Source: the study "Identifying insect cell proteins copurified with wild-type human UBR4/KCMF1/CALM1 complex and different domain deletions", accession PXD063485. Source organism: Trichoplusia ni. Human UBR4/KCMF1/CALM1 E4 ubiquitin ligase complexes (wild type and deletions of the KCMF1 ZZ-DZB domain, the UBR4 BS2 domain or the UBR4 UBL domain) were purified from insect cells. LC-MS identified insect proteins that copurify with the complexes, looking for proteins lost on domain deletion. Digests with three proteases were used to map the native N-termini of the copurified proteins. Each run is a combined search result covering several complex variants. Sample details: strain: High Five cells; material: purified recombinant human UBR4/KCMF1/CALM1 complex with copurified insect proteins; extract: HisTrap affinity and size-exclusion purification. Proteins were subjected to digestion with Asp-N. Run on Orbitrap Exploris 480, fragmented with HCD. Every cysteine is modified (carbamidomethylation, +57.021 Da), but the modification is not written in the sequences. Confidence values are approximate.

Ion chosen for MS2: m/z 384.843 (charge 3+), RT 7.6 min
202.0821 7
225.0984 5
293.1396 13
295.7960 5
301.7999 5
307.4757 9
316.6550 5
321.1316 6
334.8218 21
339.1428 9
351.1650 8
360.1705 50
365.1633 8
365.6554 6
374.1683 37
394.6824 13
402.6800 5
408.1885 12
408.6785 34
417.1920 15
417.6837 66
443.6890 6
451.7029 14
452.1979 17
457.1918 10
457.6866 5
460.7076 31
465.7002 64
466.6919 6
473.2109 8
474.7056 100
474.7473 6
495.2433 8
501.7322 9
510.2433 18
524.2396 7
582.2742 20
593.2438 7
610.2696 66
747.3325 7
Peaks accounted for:
m/z 473.2109: b4
m/z 610.2696: b5 +H
m/z 747.3325: b6 +H
m/z 374.1683: b6 2+
m/z 417.6837: b7 2+ +S
m/z 474.7056: b8 2+ +N
m/z 524.2396: b9 2+ +V
m/z 510.2433: y9-H2O 2+
m/z 593.2438: b5-NH3
m/z 365.1633: b6-H2O 2+
m/z 365.6554: b6-NH3 2+
m/z 408.6785: b7-H2O 2+
m/z 465.7002: b8-H2O 2+
m/z 582.2742: a5
m/z 202.0821: internal-SN
m/z 225.0984: internal-HS
m/z 321.1316: internal-HSN-H2O
m/z 339.1428: internal-HSN
m/z 495.2433: internal-SRNH
Peptide: DSRNHHSNVS 99%
Elemental formula: C44H69N19O18
Calculated mass: 1151.5068 Da
Source protein: Protein shuttle craft (LOC113492111, A0A7E5VAD5)
Location: 179-188
Precursor neutral mass: 1151.507 Da
Order not fixed by the main ion series: D1-N4